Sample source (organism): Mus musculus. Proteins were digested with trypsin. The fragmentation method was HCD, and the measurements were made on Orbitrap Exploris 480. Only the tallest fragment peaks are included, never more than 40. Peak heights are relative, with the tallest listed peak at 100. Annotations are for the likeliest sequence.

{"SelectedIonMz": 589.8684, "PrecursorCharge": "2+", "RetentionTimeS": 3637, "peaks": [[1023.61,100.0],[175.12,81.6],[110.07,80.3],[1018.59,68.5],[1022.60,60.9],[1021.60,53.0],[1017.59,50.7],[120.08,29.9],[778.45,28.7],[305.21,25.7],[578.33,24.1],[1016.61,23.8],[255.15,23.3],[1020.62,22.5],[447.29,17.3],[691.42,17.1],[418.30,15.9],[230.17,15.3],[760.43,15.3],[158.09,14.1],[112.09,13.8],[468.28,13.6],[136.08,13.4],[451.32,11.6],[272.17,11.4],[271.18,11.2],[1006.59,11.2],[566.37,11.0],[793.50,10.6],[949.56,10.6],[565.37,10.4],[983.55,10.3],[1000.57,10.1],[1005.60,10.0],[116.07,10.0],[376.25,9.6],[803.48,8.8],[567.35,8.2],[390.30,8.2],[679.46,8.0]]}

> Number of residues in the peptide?
8 amino acid residues.

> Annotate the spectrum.
y1 +R at 175.12 | y7 at 803.48 | b1 +[TMTpro]-A at 376.25 | b2 +A at 447.29 | b3 +M at 578.33 | b4 +L at 691.42 | b5 +S at 778.45 | y1-NH3 at 158.09 | y2-NH3 at 271.18 | b5-H2O at 760.43 | imm(R-NH3) at 112.09 | intact tag at 305.21

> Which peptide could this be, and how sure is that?
[TMTpro]-AAMLSLLR
P(correct): 0.99

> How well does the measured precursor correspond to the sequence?
The deviation from the calculated m/z of 589.8662 is +3.8 ppm.

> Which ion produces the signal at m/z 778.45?
For m/z 778.45, the assignment is b5: the first 5 residues (AAMLS), charge 1+.